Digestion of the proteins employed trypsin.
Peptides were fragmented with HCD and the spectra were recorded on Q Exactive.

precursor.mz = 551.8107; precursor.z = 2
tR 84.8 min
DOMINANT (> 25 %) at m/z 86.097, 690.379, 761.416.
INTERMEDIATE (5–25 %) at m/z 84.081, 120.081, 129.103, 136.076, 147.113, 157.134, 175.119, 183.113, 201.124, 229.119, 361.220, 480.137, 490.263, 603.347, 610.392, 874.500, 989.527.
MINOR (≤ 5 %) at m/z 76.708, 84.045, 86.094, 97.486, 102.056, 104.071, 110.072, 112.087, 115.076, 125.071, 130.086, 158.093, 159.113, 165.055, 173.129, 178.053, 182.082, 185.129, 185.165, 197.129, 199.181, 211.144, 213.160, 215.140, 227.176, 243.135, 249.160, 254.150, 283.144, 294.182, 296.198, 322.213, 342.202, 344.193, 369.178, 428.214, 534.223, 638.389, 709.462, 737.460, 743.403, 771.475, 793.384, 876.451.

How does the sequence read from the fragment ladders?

Precursor m/z = 551.8107, charge = 2+, neutral mass = 1101.607 Da.

y series, C-terminal residue first, counted from water plus a proton (19.018):
y1 175.119: +156.101 = R
y3 361.220: +186.101 = maybe S + V; order not shown
y4 490.263: +129.043 = E
y5 603.347: +113.084 = L/I
y6 690.379: +87.032 = S
y7 761.416: +71.037 = A
y8 874.500: +113.084 = L/I
y9 989.527: +115.027 = D
The gap from the last y ion to the whole peptide (MH+) is 113.09, which corresponds to L/I

Here is the b series, read from the N-terminus and starting from a proton (1.007):
b2 229.119: +228.112 = maybe D + L/I, or E + V, or M + P; order not shown
b3 342.202: +113.083 = L/I

That gives LDLASLE{186.101}R; these steps do not settle the rest. L stands for leucine or isoleucine, which have the same mass.

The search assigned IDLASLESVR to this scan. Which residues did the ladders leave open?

- SV: calculated 186.100, observed 186.101
Its calculated mass is 1101.603 Da, and the precursor gives 1101.607.

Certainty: 99%
Assignments:
84.045	imm. E-H2O
86.097	imm. L/I
102.056	imm. E
112.087	imm. R-NH3
157.134	internal LA-CO
158.093	y1-NH3+
175.119	y1+
185.129	internal LA
201.124	a2+
215.140	internal LE-CO
229.119	b2+
243.135	internal LE
342.202	b3+
344.193	y3-NH3+
361.220	y3+
490.263	y4+
603.347	y5+
690.379	y6+
743.403	y7-H2O+
761.416	y7+
874.500	y8+
989.527	y9+